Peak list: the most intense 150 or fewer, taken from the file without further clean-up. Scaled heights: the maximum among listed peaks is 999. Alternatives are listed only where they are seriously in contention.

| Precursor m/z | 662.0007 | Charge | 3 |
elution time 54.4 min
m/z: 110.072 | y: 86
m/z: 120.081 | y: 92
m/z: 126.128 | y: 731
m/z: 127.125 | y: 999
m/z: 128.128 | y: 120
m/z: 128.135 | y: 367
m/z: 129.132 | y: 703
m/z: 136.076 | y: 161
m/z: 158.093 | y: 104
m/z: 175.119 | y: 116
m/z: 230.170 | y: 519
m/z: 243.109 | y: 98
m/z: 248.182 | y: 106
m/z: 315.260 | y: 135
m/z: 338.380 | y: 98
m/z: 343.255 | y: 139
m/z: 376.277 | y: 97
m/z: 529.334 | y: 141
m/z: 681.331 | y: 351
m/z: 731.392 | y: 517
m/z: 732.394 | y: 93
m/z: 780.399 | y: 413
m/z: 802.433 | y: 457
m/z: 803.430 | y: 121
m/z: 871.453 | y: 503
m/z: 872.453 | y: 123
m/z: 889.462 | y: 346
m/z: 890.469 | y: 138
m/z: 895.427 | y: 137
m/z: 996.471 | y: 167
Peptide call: [+229.1629]-LWSDASVTDVGNAYTR
Est. probability: 99%
Lower-ranked matches: none
Mods: a TMT 6/10/11-plex tag on the N-terminus | Monoisotopic mass: 1982.9901 Da | Explained intensity: 94% | From protein: Beta-hexosaminidase (hexb, A0A8M2BJ34) | Position in protein: 497-512 | Stretches of unproven order: S3-D4, G11-T15
Explained peaks:
- 127.125: reporter
- 126.128: reporter
- 129.132: reporter
- 230.170: cleaved tag
- 731.392: b4
- 871.453: b6-H2O
- 802.433: b5
- 780.399: y7
- 128.135: reporter
- 681.331: y6
- 889.462: b6
- 996.471: y9
- 136.076: imm(Y)
- 529.334: b2
- 343.255: b1
- 890.469: b6 isotope
- 895.427: y8
- 315.260: a1
- 872.453: b6-H2O isotope
- 803.430: b5 isotope
- 128.128: reporter
- 175.119: y1
- 158.093: y1-NH3
- 243.109: internal-GNA
- 732.394: b4 isotope

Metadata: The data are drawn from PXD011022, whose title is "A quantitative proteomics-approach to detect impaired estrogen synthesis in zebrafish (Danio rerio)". This sample is of Danio rerio origin. Recorded for this sample: material: testis; time: 21 days exposure. Cleavage enzyme: trypsin. The instrument in this experiment was Q Exactive.